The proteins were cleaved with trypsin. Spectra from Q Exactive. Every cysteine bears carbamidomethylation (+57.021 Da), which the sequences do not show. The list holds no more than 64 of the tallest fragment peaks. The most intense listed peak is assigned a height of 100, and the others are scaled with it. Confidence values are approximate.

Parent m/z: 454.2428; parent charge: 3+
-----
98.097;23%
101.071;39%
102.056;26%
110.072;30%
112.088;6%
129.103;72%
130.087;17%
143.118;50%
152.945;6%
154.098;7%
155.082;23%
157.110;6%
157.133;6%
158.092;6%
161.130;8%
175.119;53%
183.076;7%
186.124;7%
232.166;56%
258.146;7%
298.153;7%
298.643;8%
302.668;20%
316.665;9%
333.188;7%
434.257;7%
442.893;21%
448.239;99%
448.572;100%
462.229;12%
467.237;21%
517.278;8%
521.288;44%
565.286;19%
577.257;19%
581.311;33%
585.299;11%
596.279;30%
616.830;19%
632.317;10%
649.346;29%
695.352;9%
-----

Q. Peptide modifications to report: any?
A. No, there is none to report.

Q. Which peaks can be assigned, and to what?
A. 175.12 -> y1 +R; 434.26 -> y3 +MK; 521.29 -> y4 +S; 649.35 -> y5 +Q; 517.28 -> y8 2+ +REV; 581.31 -> y9 2+ +Q; 616.83 -> y10 2+ +A; 157.11 -> y1-H2O; 158.09 -> y1-NH3; 632.32 -> y5-NH3; 316.67 -> y5-NH3 2+; 183.08 -> b2-NH3; 467.24 -> b4-NH3; 596.28 -> b5-NH3; 298.15 -> b5-H2O 2+; 298.64 -> b5-NH3 2+; 695.35 -> b6-NH3; 101.07 -> a1; 448.24 -> p-H2O 3+; 448.57 -> p-NH3 3+; 102.06 -> Imm-E; 112.09 -> Imm-R-NH3

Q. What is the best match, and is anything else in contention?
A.
- QAQREVQSMKR: confident
Another precursor seems to contribute: ALREDAKDEGTR/3 at m/z 454.23, with 333.19 -> y3; 462.23 -> y4; 577.26 -> y5; 585.30 -> b5